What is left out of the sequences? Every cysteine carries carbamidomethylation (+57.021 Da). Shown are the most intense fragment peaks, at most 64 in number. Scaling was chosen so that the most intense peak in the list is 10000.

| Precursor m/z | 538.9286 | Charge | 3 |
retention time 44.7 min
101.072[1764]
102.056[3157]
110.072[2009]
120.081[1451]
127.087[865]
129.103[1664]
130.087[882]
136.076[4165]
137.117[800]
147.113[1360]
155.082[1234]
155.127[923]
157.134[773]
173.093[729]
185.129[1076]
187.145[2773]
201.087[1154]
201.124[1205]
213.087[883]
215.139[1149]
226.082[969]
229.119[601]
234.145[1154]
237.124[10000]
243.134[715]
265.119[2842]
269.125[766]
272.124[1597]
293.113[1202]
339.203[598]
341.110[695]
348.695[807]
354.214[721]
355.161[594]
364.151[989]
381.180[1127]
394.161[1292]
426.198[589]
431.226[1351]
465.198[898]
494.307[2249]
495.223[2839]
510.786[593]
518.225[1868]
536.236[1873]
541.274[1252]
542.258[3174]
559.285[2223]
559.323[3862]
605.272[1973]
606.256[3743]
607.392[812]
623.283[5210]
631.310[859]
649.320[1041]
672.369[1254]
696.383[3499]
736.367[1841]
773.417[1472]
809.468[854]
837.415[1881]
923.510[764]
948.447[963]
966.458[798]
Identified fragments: 147.113 (y1 +K), 234.145 (y2 +S), 381.180 (y3 +M(+15.99)), 495.223 (y4 +N), 623.283 (y5 +Q), 736.367 (y6 +I), 837.415 (y7 +T), 966.458 (y8 +E), 265.119 (b2 +TY), 394.161 (b3 +E), 465.198 (b4 +A), 536.236 (b5 +A), 649.320 (b6 +L), 129.103 (y1-H2O), 130.087 (y1-NH3), 364.151 (y3-NH3), 431.226 (y4-CH4SO), 559.285 (y5-CH4SO), 605.272 (y5-H2O), 606.256 (y5-NH3), 672.369 (y6-CH4SO), 773.417 (y7-CH4SO), 948.447 (y8-H2O), 518.225 (b5-H2O), 631.310 (b6-H2O), 237.124 (a2), 157.134 (int AL-CO), 173.093 (int EA-CO), 185.129 (int AL), 187.145 (int TI-CO), 201.087 (int EA), 215.139 (int TI), 243.134 (int LE), 272.124 (int EAA), 293.113 (int YE), 101.072 (Q immonium), 102.056 (E immonium), 136.076 (Y immonium)
Proposed sequence: TYEAALETIQNM(+15.99)SK
Chance of being right: 0.99
Modified residues: oxidation on M12
Formula: C68H111N17O26S
Calculated mass: 1613.7607 Da
Share of listed intensity explained: 69%
Bond coverage: 12 of 13
Source protein: 26S proteasome non-ATPase regulatory subunit 11 (PSMD11, O00231)
Observed mass: 1613.764 Da

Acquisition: organism=Homo sapiens. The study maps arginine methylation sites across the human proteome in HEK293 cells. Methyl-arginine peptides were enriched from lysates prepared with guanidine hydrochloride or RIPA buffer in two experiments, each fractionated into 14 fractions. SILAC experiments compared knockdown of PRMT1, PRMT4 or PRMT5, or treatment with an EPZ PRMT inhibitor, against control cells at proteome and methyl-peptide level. Experimental condition: strain: HEK293; material: cells; method: SILAC labelling; fraction: 08. For digestion, trypsin was used. Fragmented by HCD.